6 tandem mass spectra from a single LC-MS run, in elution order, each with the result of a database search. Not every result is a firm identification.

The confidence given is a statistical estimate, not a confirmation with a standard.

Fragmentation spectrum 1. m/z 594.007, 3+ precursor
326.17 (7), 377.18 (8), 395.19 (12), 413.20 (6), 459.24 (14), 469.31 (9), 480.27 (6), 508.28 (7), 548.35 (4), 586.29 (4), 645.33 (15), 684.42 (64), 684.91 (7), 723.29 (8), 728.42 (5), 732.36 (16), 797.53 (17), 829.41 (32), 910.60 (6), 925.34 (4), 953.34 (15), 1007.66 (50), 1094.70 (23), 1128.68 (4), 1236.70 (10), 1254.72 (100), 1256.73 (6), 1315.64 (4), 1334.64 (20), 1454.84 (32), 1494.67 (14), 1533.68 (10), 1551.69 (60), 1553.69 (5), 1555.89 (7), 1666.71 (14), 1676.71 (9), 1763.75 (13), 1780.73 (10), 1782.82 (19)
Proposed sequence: (pyro)-ELTSIC(cam)SPIISKPKPK - favoured, 65%
Assignments: y4 = 469.31 | y7 = 797.53 | y8 = 910.60 | y9 = 1007.66 | y10 = 1094.70 | y11 = 1254.72 | y13 = 1454.84 | y14 = 1555.89 | b3 = 326.17 | b4 = 413.20 | y11-H2O = 1236.70 | b4-H2O = 395.19 | b5-H2O = 508.28

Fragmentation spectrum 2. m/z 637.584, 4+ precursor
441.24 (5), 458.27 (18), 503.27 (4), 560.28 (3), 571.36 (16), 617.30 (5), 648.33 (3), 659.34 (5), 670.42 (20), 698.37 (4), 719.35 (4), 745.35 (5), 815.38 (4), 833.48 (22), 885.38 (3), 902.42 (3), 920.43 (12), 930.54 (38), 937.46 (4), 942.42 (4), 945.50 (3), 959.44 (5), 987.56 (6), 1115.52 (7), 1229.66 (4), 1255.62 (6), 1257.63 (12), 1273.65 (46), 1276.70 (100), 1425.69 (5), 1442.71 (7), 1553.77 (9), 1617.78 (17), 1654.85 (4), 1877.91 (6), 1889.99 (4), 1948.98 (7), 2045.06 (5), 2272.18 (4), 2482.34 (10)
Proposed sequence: KM(ox)NLGVGAYRD(-h2o)DNGKPYVLPSVR - outside chance, 20%; else KM(ox)NLGVGAYRDD(-h2o)NGKPYVLPSVR - outside chance, 20%
The site of the modification is ambiguous.
Assignments under the best match: y4 = 458.27 | y5 = 571.36 | y6 = 670.42 | y7 = 833.48 | y8 = 930.54 | y19 = 2045.06 | y21 = 2272.18 | b4 = 503.27 | b5 = 560.28 | b14 2+ = 745.35 | b15 = 1617.78 | b17 = 1877.91 | y4-NH3 = 441.24 | b7-H2O = 698.37 | b14-CH4SO = 1425.69 | b15-CH4SO = 1553.77

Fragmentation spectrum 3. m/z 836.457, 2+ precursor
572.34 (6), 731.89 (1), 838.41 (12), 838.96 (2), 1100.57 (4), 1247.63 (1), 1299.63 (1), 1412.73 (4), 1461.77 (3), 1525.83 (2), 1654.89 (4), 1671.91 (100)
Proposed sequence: PITIFQERDPTNIK - probable, 90%
Assignments: y10 = 1247.63 | y12 = 1461.77 | b5 = 572.34 | b9 = 1100.57 | b12 = 1412.73 | b13 = 1525.83 | parent = 1671.91

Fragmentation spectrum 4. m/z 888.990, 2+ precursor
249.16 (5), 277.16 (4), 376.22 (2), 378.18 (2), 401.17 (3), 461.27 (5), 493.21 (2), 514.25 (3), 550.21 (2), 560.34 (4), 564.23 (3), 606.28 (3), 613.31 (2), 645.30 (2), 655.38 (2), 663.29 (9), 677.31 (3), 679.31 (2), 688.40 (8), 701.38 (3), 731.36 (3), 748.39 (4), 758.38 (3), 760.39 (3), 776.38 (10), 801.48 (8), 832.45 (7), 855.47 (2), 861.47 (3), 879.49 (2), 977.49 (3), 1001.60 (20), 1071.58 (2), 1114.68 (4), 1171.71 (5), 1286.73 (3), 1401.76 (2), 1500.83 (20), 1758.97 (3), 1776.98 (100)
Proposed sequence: IYVDDGLISLQVK(cam)EK - uncertain, 45%; else IYVDDGLISLQVKE(cam)K - outside chance, 25%
The site of the modification is ambiguous.
Assignments under the best match: y3 = 461.27 | y4 = 560.34 | y5 = 688.40 | y6 = 801.48 | y8 = 1001.60 | y9 = 1114.68 | y10 = 1171.71 | y11 = 1286.73 | y12 = 1401.76 | y12 2+ = 701.38 | y13 = 1500.83 | y14 2+ = 832.45 | b2 = 277.16 | b3 = 376.22 | b5 = 606.28 | b6 = 663.29 | b7 = 776.38 | b6-H2O = 645.30 | b7-H2O = 758.38 | b10-H2O = 1071.58 | a2 = 249.16 | parent = 1776.98 | int. DDGL = 401.17

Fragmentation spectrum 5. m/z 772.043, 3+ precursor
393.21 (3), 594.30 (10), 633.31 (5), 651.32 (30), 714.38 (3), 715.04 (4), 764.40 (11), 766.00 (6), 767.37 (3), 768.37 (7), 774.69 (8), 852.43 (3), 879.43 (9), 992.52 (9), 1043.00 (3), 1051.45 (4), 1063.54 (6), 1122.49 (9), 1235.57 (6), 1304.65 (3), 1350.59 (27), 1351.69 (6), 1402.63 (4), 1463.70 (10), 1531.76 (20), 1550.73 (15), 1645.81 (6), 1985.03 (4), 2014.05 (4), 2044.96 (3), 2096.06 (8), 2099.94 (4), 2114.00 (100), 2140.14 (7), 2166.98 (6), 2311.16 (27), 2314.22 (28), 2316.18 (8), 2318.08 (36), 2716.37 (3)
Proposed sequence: SIPD(-h2o)GTEHGDFLALDLGGTNFR - outside chance, 10%; else SIPDGTEHGD(-h2o)FLALDLGGTNFR - outside chance, 10%; else SIPDGT(-h2o)EHGDFLALDLGGTNFR - outside chance, 10%; else S(-h2o)IPDGTEHGDFLALDLGGTNFR - outside chance, 5%
The site of the modification is ambiguous.
Assignments under the best match: y5 = 594.30 | y6 = 651.32 | y7 = 764.40 | y8 = 879.43 | y9 = 992.52 | y10 = 1063.54 | y20 = 2114.00 | b15 = 1550.73 | y6-H2O = 633.31 | b16-H2O = 1645.81

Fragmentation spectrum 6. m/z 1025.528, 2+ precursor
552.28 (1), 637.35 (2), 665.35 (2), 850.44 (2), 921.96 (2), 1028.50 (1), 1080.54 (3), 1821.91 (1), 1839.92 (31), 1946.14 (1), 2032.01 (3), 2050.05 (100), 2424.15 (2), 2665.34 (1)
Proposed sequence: PIPDLTGYITEGQIYVDR - probable, 90%
Assignments: y4 = 552.28 | y5 = 665.35 | y7 = 850.44 | y9 = 1080.54 | y16 = 1839.92 | b6 = 637.35 | y16-H2O = 1821.91 | parent = 2050.05

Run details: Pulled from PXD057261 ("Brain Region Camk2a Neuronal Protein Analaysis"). The sample originates from Mus musculus. Sample conditions: extract: BONCAT-labelled protein enrichment (DBCO beads). The digest was prepared with trypsin. Acquired on timsTOF Pro.